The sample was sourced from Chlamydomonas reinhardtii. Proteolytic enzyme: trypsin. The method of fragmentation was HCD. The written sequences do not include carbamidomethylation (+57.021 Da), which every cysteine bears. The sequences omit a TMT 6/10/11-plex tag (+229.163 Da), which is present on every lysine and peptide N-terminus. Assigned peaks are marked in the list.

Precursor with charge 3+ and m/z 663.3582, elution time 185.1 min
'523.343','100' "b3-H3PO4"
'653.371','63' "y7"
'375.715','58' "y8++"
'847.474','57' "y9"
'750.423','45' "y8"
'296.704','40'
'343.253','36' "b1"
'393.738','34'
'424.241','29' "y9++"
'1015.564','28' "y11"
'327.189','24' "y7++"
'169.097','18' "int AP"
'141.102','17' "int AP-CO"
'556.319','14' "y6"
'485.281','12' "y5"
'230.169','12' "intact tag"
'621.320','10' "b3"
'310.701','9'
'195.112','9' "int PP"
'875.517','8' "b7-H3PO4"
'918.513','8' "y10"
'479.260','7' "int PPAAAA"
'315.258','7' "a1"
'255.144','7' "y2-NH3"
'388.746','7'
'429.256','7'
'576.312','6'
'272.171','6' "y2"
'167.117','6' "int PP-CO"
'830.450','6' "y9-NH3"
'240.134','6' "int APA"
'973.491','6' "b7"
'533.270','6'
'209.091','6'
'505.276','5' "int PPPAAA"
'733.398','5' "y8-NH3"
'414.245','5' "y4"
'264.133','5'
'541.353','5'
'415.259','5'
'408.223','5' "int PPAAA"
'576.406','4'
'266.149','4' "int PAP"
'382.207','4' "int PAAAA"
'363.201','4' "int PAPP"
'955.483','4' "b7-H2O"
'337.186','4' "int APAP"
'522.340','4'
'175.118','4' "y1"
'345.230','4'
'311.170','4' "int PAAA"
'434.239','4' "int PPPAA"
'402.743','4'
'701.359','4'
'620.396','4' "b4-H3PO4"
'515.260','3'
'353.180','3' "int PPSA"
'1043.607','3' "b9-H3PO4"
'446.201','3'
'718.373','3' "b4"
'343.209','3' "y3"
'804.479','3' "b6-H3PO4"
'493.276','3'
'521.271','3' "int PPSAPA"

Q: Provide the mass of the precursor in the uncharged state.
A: With 1.00728 as the proton mass, (m/z − 1.00728) × 3 = 1987.053 Da.

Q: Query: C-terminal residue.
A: Arginine, i.e. R.

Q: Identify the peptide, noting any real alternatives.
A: LPT(ph)PPSAPAPPPAAAAPR, probability 99%

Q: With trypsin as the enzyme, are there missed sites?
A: None present.